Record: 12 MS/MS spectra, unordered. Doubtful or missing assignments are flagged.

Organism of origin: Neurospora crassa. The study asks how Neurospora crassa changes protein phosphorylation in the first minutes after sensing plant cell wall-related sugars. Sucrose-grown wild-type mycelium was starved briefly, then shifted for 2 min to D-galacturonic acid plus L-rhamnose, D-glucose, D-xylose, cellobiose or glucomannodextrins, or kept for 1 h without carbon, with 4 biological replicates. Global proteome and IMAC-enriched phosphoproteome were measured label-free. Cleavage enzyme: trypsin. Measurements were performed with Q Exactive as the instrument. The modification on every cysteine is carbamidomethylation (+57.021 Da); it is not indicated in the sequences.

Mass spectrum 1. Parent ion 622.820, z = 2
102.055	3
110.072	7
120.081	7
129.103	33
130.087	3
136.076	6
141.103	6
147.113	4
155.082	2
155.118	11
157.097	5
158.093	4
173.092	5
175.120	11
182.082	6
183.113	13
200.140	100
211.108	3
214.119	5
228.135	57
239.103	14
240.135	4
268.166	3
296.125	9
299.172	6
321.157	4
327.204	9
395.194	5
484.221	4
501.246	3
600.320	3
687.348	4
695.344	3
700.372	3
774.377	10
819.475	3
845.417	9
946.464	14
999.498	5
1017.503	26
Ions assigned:
mz,ion
175.12,y1 +R
501.25,y3 +YY
600.32,y4 +V
687.35,y5 +S
774.38,y6 +S
845.42,y7 +A
946.46,y8 +T
1017.50,y9 +A
228.14,b2 +NI
299.17,b3 +A
158.09,y1-NH3
321.16,y2-NH3
484.22,y3-NH3
999.50,y9-H2O
211.11,b2-NH3
200.14,a2
155.08,internal AT-H2O
173.09,internal AT
136.08,immonium Y
ID: NIATASSVYYR - near certain, 99%
Monoisotopic mass: 1243.6197 Da | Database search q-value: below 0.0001 | Taxon: Neurospora crassa | Precursor neutral mass: 1243.625 Da

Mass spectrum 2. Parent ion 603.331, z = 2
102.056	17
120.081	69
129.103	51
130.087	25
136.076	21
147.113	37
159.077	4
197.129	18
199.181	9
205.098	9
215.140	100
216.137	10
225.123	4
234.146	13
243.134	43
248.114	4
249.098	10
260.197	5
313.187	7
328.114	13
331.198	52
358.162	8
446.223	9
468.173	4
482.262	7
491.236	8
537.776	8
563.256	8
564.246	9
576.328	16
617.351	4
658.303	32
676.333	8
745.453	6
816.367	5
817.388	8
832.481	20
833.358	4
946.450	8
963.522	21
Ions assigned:
mz,ion
147.11,y1 +K
260.20,y2 +L
617.35,y5 +EDL
745.45,y6 +K
832.48,y7 +S
963.52,y8 +M
482.26,y8^2
243.13,b2 +LE
833.36,b7
946.45,b8 +L
129.10,y1-H2O
130.09,y1-NH3
537.78,y9-H2O^2
225.12,b2-H2O
215.14,a2
358.16,internal EDL
102.06,immonium E
ID: LEMSKEDLLK - very likely, 90%
Monoisotopic mass: 1204.6373 Da | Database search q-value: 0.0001 | Taxon: Neurospora crassa | Precursor neutral mass: 1204.647 Da

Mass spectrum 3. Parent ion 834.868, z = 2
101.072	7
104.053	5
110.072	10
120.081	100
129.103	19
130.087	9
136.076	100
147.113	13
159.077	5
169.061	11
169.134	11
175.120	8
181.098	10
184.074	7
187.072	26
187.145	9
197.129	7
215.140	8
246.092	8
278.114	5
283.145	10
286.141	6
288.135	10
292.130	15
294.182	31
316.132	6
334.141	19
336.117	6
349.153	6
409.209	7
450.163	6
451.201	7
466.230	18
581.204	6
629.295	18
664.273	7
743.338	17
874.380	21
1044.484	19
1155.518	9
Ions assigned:
mz,ion
147.11,y1 +K
294.18,y2 +F
409.21,y3 +D
466.23,y4 +G
629.30,y5 +Y
743.34,y6 +N
874.38,y7 +M
1044.48,y9 +GI
187.07,b2 +EG
334.14,b3 +F
129.10,y1-H2O
130.09,y1-NH3
1155.52,y10-NH3
169.06,b2-H2O
316.13,b3-H2O
664.27,b6-H2O
159.08,a2
246.09,internal MN
278.11,internal NY
292.13,internal YQ
336.12,internal YGD
349.15,internal YQG
450.16,internal NYGD
101.07,immonium Q
104.05,immonium M
120.08,immonium F
136.08,immonium Y
ID: EGFYQGIMNYGDFK - near certain, 99%
Monoisotopic mass: 1667.7290 Da | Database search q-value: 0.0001 | Taxon: Neurospora crassa | Precursor neutral mass: 1667.721 Da

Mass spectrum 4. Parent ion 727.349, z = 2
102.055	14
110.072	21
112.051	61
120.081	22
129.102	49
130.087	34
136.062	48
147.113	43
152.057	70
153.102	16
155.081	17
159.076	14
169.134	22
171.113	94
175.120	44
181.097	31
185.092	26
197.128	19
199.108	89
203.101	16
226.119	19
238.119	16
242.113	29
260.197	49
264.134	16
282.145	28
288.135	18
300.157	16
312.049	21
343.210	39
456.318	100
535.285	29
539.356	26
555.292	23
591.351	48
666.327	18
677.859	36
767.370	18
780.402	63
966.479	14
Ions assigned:
mz,ion
147.11,y1 +K
260.20,y2 +L
456.32,y4 +PV
199.11,b2 +TP
300.16,b3 +T
129.10,y1-H2O
130.09,y1-NH3
539.36,y5-H3PO4
181.10,b2-H2O
282.15,b3-H2O
171.11,a2
102.06,immonium E
ID: TPTTEEAST(+79.97)PVLK - likely, 65% or TPTT(+79.97)EEASTPVLK - long shot, 15% or TPTTEEAS(+79.97)TPVLK - long shot, 5%
Positional isomers that this scan does not fully resolve.
Taxon: Neurospora crassa | Precursor neutral mass: 1452.683 Da

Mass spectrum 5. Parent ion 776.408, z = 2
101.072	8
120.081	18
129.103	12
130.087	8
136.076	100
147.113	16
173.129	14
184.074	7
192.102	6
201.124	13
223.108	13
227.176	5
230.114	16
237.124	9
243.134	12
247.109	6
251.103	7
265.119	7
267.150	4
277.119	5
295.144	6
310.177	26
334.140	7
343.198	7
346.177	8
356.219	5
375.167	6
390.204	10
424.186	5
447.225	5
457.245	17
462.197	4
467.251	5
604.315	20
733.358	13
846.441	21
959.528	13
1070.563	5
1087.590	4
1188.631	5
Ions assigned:
mz,ion
147.11,y1 +K
310.18,y2 +Y
457.25,y3 +F
604.32,y4 +F
733.36,y5 +E
846.44,y6 +L
959.53,y7 +I
1087.59,y8 +Q
1188.63,y9 +T
201.12,b2 +LS
129.10,y1-H2O
130.09,y1-NH3
1070.56,y8-NH3
346.18,b3-H2O
447.23,b4-H2O
173.13,a2
223.11,internal SY-CO
227.18,internal IL
230.11,internal TQ
237.12,internal YT-CO
243.13,internal LE
247.11,internal YT-H2O
251.10,internal SY
265.12,internal YT
267.15,internal FF-CO
277.12,internal EF
295.14,internal FF
343.20,internal TQI
356.22,internal ILE
390.20,internal LEF
424.19,internal EFF
101.07,immonium Q
120.08,immonium F
136.08,immonium Y
ID: LSYTQILEFFYK - near certain, 99%
Monoisotopic mass: 1550.8021 Da | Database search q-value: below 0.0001 | Taxon: Neurospora crassa | Precursor neutral mass: 1550.801 Da

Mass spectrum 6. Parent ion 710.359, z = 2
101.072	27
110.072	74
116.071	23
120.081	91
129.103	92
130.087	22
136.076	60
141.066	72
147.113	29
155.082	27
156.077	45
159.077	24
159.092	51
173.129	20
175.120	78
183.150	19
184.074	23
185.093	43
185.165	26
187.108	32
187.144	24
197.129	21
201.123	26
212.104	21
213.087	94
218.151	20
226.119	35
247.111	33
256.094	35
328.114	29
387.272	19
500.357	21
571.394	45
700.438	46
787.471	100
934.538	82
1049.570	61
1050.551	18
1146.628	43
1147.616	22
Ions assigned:
mz,ion
175.12,y1 +R
387.27,y3 +IV
500.36,y4 +L
571.39,y5 +A
700.44,y6 +E
787.47,y7 +S
934.54,y8 +F
1049.57,y9 +D
1146.63,y10 +P
159.08,b2 +GT
141.07,b2-H2O
256.09,b3-H2O
185.09,internal DP-CO
213.09,internal DP
328.11,internal DPD
120.08,immonium F
ID: GTDPDFSEALIVR - near certain, 99%
Monoisotopic mass: 1418.7042 Da | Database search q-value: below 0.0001 | Taxon: Neurospora crassa | Precursor neutral mass: 1418.703 Da

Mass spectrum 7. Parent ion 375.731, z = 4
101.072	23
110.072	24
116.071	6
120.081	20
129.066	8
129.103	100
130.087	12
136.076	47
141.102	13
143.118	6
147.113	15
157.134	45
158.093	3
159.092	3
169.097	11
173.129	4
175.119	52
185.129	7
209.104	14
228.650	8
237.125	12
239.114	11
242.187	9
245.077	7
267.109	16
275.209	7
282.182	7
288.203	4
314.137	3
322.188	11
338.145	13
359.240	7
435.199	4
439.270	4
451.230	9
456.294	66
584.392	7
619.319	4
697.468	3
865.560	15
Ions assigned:
mz,ion
175.12,y1 +R
288.20,y2 +L
359.24,y3 +A
456.29,y4 +P
228.65,y4^2
584.39,y5 +K
697.47,y6 +L
865.56,y8 +PA
439.27,y12^3
185.13,b2 +AL
158.09,y1-NH3
157.13,a2
282.18,internal PAL
322.19,internal LAH
338.15,internal AHE
435.20,internal AHEP
451.23,internal LAHE
110.07,immonium H
ID: ALLAHEPALKPALR - near certain, 99%
Monoisotopic mass: 1498.8984 Da | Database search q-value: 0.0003 | Taxon: Neurospora crassa | Precursor neutral mass: 1498.895 Da

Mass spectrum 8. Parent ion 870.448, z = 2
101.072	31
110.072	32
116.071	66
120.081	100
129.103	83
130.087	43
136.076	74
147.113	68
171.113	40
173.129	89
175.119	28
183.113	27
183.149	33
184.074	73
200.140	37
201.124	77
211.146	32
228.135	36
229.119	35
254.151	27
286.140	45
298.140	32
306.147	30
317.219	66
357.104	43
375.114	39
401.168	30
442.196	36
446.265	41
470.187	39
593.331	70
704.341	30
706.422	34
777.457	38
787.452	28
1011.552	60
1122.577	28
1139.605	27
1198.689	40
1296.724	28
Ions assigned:
mz,ion
147.11,y1 +K
317.22,y3 +GI
446.27,y4 +E
593.33,y5 +F
706.42,y6 +L
777.46,y7 +A
1011.55,y9 +SF
1139.61,y10 +Q
171.11,b2 +IG
286.14,b3 +D
401.17,b4 +D
129.10,y1-H2O
130.09,y1-NH3
1122.58,y10-NH3
470.19,b5-H2O
173.13,internal SI-CO
183.11,internal SI-H2O
201.12,internal SI
306.15,internal SFA
375.11,internal GDDS
101.07,immonium Q
120.08,immonium F
ID: IGDDSIQSFALFEGIK - near certain, 99%
Monoisotopic mass: 1738.8778 Da | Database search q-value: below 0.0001 | Taxon: Neurospora crassa | Precursor neutral mass: 1738.881 Da

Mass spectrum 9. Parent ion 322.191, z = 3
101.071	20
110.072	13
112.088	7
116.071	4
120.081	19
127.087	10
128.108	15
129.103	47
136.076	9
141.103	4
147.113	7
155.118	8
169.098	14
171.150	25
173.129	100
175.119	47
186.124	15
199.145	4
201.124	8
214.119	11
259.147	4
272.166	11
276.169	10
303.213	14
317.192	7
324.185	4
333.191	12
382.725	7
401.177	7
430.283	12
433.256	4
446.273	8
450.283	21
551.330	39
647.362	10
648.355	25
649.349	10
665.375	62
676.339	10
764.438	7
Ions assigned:
mz,ion
175.12,y1 +R
303.21,y2 +K
450.28,y3 +F
551.33,y4 +T
276.17,y4^2
665.38,y5 +N
333.19,y5^2
764.44,y6 +V
382.73,y6^2
201.12,b2 +TV
433.26,y3-NH3
647.36,y5-H2O
324.19,y5-H2O^2
173.13,a2
171.15,internal VV-CO
186.12,internal VN-CO
199.15,internal VV
214.12,internal VN
112.09,immonium R-NH3
120.08,immonium F
ID: TVVNTFKR - near certain, 99%
Monoisotopic mass: 963.5502 Da | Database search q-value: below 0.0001 | Taxon: Neurospora crassa | Precursor neutral mass: 963.551 Da

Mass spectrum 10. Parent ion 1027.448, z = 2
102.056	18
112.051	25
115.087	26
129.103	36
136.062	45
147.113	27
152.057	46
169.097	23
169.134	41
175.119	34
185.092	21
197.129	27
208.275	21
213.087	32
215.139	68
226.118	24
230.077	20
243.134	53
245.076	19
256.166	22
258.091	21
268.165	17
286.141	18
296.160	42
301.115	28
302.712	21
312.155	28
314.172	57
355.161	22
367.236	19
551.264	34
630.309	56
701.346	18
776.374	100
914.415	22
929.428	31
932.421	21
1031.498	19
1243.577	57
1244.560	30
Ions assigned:
mz,ion
175.12,y1 +R
551.26,y5
776.37,y8 +PGA
243.13,b2 +EI
314.17,b3 +A
932.42,y10-H3PO4
1031.50,y11-H3PO4
1243.58,y13-H3PO4
296.16,b3-H2O
102.06,a1
215.14,a2
226.12,internal GAP
230.08,internal DGG
286.14,internal AVD
301.12,internal DGGA
312.16,internal PDV
ID: EIAVDGGAPDVSS(+79.97)PGASTMGR - likely, 65% or EIAVDGGAPDVS(+79.97)SPGASTMGR - long shot, 20%
Positional isomers that this scan does not fully resolve.
Taxon: Neurospora crassa | Precursor neutral mass: 2052.881 Da

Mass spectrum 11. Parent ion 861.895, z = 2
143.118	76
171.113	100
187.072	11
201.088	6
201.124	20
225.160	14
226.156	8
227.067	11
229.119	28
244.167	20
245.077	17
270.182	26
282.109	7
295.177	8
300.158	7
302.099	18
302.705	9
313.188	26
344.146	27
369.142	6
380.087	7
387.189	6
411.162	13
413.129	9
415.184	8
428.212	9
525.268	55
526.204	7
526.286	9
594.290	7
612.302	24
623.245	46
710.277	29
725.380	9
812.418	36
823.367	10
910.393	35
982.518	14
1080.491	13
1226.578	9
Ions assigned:
mz,ion
244.17,y2 +PK
411.16,y3 +S(+79.97)
623.25,y5 +PD
710.28,y6 +S
823.37,y7 +L
910.39,y8 +S
1080.49,y10 +GI
171.11,b2 +AV
270.18,b3 +V
226.16,y2-H2O
313.19,y3-H3PO4
428.21,y4-H3PO4
525.27,y5-H3PO4
612.30,y6-H3PO4
725.38,y7-H3PO4
812.42,y8-H3PO4
982.52,y10-H3PO4
143.12,a2
187.07,internal EG
201.12,internal IS
227.07,internal ED-H2O
229.12,internal VE
245.08,internal ED
300.16,internal EGI
302.10,internal DEG
344.15,internal VED
380.09,internal PDS(+79.97)
387.19,internal EGIS
415.18,internal DEGI
ID: AVVEDEGISLSPDS(+79.97)PK - near certain, 99%
Monoisotopic mass: 1721.7761 Da | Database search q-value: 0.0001 | Taxon: Neurospora crassa | Precursor neutral mass: 1721.775 Da

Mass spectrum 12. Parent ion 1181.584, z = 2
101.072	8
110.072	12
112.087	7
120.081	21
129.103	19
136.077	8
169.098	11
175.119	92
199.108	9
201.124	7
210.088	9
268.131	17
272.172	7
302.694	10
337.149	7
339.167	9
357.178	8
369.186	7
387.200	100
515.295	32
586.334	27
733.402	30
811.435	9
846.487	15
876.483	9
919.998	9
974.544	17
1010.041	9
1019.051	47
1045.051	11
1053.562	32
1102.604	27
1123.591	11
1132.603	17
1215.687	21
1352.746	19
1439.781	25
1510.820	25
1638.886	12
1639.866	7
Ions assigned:
mz,ion
175.12,y1 +R
387.20,y3 +PD
515.30,y4 +K
586.33,y5 +A
733.40,y6 +F
846.49,y7 +L
974.54,y8 +Q
1102.60,y9 +Q
1215.69,y10 +L
1352.75,y11 +H
1439.78,y12 +S
1510.82,y13 +A
1638.89,y14 +Q
876.48,y15^2 +L
920.00,y16^2 +S
1019.05,y18^2 +PT
369.19,y3-H2O
811.44,y14-NH3^2
1010.04,y18-H2O^2
1053.56,y19-H3PO4^2
1132.60,parent-H3PO4^2
199.11,internal PT
201.12,internal SL
101.07,immonium Q
110.07,immonium H
112.09,immonium R-NH3
120.08,immonium F
ID: ASS(+79.97)PTSLQASHLQQLFAKPDR - very likely, 95%
Monoisotopic mass: 2361.1478 Da | Taxon: Neurospora crassa | Precursor neutral mass: 2361.153 Da